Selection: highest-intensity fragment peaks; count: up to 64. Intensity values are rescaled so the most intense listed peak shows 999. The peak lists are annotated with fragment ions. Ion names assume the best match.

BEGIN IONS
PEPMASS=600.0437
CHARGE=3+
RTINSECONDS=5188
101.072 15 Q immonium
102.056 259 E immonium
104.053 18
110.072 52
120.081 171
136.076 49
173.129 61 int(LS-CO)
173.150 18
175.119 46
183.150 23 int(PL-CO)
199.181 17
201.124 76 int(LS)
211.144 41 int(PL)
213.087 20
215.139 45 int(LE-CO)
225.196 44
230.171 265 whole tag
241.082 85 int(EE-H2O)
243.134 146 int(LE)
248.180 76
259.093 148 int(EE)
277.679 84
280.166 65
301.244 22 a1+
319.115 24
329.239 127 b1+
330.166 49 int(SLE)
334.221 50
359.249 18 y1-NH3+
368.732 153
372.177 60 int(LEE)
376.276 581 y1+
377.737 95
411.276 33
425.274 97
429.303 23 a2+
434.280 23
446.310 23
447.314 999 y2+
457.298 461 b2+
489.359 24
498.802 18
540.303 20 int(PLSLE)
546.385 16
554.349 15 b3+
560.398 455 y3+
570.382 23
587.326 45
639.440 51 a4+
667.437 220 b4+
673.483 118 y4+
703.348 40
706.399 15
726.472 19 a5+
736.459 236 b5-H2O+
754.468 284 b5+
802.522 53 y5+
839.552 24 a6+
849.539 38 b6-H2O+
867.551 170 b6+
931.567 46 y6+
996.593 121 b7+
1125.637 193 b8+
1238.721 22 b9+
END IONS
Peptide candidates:
* (tmt)-VQPLSLEELLAK(tmt)	99%
Modified residues: a TMT 6/10/11-plex tag on the N-terminus and a TMT 6/10/11-plex tag on K12
Elemental formula: C77[13C]8H146N16[15N]2O23
Calculated monoisotopic mass: 1797.1017 Da
Share of listed intensity explained: 81%
Bonds covered: 11 of 11
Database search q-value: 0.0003
Organism: Oreochromis niloticus
Order not fixed by the main ion series: none

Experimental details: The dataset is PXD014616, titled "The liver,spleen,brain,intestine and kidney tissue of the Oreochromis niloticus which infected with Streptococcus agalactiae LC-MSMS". Sampled organism(s): Oreochromis niloticus niloticus. Experimental condition: fraction: 5. Digested with trypsin. Instrument: Q Exactive; fragmentation: HCD.